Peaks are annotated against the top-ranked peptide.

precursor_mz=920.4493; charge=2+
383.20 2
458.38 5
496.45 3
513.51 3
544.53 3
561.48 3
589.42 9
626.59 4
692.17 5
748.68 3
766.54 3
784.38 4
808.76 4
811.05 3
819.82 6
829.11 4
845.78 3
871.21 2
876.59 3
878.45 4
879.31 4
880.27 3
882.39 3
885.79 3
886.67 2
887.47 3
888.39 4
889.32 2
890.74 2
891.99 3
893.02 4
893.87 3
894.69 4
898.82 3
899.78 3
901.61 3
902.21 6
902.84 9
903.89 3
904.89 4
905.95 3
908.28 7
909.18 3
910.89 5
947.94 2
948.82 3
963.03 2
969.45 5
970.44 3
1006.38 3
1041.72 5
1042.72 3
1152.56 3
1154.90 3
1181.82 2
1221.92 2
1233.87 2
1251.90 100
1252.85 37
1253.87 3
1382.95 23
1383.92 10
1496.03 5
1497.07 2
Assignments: y6 (766.54) | y7 +Q (894.69) | y8 +F (1041.72) | y9 +I (1154.90) | y10 +P (1251.90) | y10^2+ (626.59) | y11 +M (1382.95) | y11^2+ (692.17) | y12 +L (1496.03) | b6 (589.42) | b11 (1221.92) | y10-H2O (1233.87) | a6 (561.48) | y8 M+1 (1042.72) | y10 M+1 (1252.85) | y11 M+1 (1383.92) | y12 M+1 (1497.07)
Interpretation: AMAALMPIFQFYGHDK, probability 0.99
Elemental formula: C86H126N20O21S2
Precursor error: -0.4 ppm
Bond coverage: 8 of 15
Order taken from the database: A1-A4, Y12-K16

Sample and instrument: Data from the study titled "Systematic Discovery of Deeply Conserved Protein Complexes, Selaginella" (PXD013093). The material is from Selaginella moellendorffii. Experimental condition: run type: fraction series; material: green tissue; extract: native protein extract, size exclusion chromatography; fraction: SEC fraction 20. Digestion of the proteins employed trypsin. The experiment used Orbitrap Fusion Lumos as its mass spectrometer. Fragment tolerance: 0.5 m/z.